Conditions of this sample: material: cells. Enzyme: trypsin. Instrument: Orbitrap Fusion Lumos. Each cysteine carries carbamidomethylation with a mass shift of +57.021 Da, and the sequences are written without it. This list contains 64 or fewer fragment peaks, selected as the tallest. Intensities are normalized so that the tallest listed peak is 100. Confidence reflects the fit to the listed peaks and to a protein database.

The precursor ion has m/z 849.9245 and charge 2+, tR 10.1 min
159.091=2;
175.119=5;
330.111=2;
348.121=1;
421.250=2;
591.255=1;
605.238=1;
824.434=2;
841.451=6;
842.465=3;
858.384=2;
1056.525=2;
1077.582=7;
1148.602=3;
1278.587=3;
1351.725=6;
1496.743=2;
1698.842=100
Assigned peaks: y1 = 175.119 | y3 = 421.250 | y7 = 841.451 | y11 = 1351.725 | b3 = 348.121 | b5 = 605.238 | b7 = 858.384 | b11 = 1278.587 | y7-NH3 = 824.434 | y9-NH3 = 1077.582 | y10-NH3 = 1148.602 | b3-H2O = 330.111 | prec = 1698.842 | immonium W = 159.091
First choice: MSEWAPRPPPEFVR
Confidence: 0.90
Modifications: none
Calculated mass: 1697.8348 Da
Precursor error: -0.2 ppm
Explained intensity: 95%
Backbone bonds with an ion: 5 of 13
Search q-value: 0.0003